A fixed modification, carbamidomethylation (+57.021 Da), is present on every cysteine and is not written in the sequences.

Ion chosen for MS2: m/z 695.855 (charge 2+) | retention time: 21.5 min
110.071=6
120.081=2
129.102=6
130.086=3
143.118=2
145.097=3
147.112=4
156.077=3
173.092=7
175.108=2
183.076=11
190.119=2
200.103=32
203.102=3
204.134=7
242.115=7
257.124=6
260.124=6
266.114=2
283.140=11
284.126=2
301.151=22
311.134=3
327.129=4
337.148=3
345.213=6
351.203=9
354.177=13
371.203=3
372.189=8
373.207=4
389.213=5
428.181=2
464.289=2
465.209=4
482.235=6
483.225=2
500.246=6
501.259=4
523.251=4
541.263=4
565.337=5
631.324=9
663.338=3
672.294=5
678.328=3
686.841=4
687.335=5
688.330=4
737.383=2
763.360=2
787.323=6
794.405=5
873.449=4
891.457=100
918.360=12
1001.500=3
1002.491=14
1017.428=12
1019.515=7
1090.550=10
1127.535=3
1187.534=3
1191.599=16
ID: AQTAQPGGDTIFGK
Confidence: 99%
Molecular formula: C60H95N17O21
Theoretical neutral mass: 1389.6888 Da
Intensity explained: 72%
Bond coverage: 11 of 13
Organism: Scophthalmus maximus
Observed mass: 1389.695 Da
Fragment matches:
110.071=6 <n/a>
120.081=2 <imm F>
129.102=6 <y1-H2O>
130.086=3 <y1-NH3>
143.118=2 <n/a>
145.097=3 <internal-TA-CO>
147.112=4 <y1>
156.077=3 <n/a>
173.092=7 <internal-TA>
175.108=2 <n/a>
183.076=11 <b2-NH3>
190.119=2 <n/a>
200.103=32 <b2>
203.102=3 <n/a>
204.134=7 <y2>
242.115=7 <n/a>
257.124=6 <n/a>
260.124=6 <n/a>
266.114=2 <n/a>
283.140=11 <b3-H2O>
284.126=2 <b3-NH3>
301.151=22 <b3>
311.134=3 <n/a>
327.129=4 <internal-PGGD>
337.148=3 <n/a>
345.213=6 <n/a>
351.203=9 <y3>
354.177=13 <b4-H2O>
371.203=3 <n/a>
372.189=8 <b4>
373.207=4 <n/a>
389.213=5 <n/a>
428.181=2 <internal-PGGDT>
464.289=2 <y4>
465.209=4 <n/a>
482.235=6 <b5-H2O>
483.225=2 <n/a>
500.246=6 <b5>
501.259=4 <y10-H2O^2+>
523.251=4 <n/a>
541.263=4 <internal-PGGDTI>
565.337=5 <y5>
631.324=9 <n/a>
663.338=3 <y6-NH3>
672.294=5 <n/a>
678.328=3 <n/a>
686.841=4 <parent-H2O^2+>
687.335=5 <parent-NH3^2+>
688.330=4 <n/a>
737.383=2 <y7>
763.360=2 <n/a>
787.323=6 <n/a>
794.405=5 <y8>
873.449=4 <y9-H2O>
891.457=100 <y9>
918.360=12 <n/a>
1001.500=3 <y10-H2O>
1002.491=14 <y10-NH3>
1017.428=12 <n/a>
1019.515=7 <y10>
1090.550=10 <y11>
1127.535=3 <n/a>
1187.534=3 <n/a>
1191.599=16 <y12>

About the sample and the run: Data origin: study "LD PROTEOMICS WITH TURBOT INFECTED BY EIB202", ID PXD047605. The sample under study is from Scophthalmus maximus. The protein sample was treated with trypsin for digestion. The fragmentation method was HCD, and the measurements were made on Q Exactive HF.